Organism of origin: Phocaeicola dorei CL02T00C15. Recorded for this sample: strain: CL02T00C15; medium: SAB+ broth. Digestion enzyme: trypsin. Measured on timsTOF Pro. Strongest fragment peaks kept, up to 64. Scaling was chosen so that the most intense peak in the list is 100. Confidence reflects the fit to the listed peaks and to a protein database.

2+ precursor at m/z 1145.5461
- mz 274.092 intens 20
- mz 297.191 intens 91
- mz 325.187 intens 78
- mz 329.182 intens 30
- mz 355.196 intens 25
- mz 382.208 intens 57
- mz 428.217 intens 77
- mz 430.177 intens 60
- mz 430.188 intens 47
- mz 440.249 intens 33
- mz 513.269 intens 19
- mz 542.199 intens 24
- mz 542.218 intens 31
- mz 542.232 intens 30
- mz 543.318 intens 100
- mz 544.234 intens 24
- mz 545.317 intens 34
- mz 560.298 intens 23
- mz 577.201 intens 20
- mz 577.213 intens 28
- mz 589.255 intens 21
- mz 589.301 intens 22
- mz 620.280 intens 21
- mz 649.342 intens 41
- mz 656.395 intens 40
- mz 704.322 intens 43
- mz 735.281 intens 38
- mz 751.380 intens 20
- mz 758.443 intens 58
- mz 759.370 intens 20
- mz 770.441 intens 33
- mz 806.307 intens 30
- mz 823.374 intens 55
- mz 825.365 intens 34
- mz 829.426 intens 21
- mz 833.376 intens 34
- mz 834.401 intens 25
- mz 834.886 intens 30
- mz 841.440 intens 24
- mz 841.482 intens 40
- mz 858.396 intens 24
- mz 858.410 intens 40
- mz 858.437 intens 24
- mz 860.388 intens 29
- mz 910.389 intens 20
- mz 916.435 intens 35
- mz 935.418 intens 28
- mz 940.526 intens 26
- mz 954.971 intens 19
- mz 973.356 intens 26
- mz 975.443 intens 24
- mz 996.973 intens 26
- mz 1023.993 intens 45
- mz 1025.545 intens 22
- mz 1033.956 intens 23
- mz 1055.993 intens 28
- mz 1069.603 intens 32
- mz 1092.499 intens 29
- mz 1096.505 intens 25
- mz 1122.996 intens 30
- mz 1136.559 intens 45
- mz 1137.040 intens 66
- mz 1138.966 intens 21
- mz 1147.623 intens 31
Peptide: NEWM(+15.99)GTSWDVQVANLPEAVK
Confidence: 90%
Could also be: -
Mods: oxidation on M4
Formula: C101H152N26O33S
Monoisotopic mass: 2289.0736 Da
Mass error: +1.8 ppm
Cleavages seen: 8 of 19
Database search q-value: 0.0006
Neutral mass: 2289.078 Da
Annotation:
m/z 325.187: NLP internal
m/z 430.177: b3
m/z 543.318: y5
m/z 577.213: b4
m/z 656.395: y6
m/z 735.281: b6
m/z 770.441: y7
m/z 841.482: y8
m/z 1023.993: y18^2+
m/z 1136.559: precursor-H2O^2+
m/z 1137.040: precursor-NH3^2+